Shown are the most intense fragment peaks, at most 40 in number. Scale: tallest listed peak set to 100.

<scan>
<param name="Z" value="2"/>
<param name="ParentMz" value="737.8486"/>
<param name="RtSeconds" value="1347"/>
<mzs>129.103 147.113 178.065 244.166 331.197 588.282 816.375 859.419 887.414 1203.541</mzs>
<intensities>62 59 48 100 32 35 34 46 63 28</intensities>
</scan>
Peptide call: RNPYGNNAPC(cam)SPK
Posterior probability: 95%
PTMs: carbamidomethylation on C10; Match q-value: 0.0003; Protein match: C4a anaphylatoxin (LOC100059239, A0A9L0R7H5); Species: Equus caballus; Neutral mass: 1473.683 Da; Cleavage: one end was not made by the enzyme
Peak labels: y2 at 244.17, b8 at 887.41, y1-H2O at 129.10, y1 at 147.11, a8 at 859.42, b7 at 816.38, y3 at 331.20

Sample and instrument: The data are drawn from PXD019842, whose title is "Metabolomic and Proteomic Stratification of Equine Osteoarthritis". The origin of the sample is Equus caballus. The sample: material: synovial fluid; extract: ProteoMiner depleted. The protein sample was treated with trypsin for digestion. Recorded on Q Exactive.